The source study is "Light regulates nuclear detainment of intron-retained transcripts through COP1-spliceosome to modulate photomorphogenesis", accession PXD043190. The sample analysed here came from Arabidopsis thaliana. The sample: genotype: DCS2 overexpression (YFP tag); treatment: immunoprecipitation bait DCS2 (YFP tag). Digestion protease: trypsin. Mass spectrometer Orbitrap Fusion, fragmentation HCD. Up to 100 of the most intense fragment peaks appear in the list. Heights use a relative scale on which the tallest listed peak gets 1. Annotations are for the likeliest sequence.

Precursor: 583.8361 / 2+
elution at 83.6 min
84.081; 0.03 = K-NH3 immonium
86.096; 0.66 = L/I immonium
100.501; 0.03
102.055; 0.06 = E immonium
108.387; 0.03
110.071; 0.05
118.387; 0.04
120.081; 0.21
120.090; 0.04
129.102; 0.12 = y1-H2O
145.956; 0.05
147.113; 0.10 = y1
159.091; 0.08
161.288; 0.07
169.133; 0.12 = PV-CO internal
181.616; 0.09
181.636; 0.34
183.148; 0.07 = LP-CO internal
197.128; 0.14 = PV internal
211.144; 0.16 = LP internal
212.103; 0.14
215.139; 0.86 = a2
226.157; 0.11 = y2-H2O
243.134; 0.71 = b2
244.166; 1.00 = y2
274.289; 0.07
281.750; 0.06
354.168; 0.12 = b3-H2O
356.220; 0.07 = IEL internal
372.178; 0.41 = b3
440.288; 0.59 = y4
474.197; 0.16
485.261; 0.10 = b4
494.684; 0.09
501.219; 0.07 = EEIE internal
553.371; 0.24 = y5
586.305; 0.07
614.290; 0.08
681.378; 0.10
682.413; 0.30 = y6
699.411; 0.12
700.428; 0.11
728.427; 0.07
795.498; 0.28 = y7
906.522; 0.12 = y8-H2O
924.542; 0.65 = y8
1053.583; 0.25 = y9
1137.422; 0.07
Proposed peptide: IEEIELPVPK
Chance of being right: 99%
Modified residues: none
Calculated monoisotopic mass: 1165.6594 Da
Share of listed intensity explained: 77%
Backbone bonds with an ion: 8 of 9
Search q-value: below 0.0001
Protein match: Probable protein arginine N-methyltransferase 1.2 (PRMT12, O82210)
Protein positions: 141-150
Precursor neutral mass: 1165.658 Da
Residues the ladder does not order: P7-V8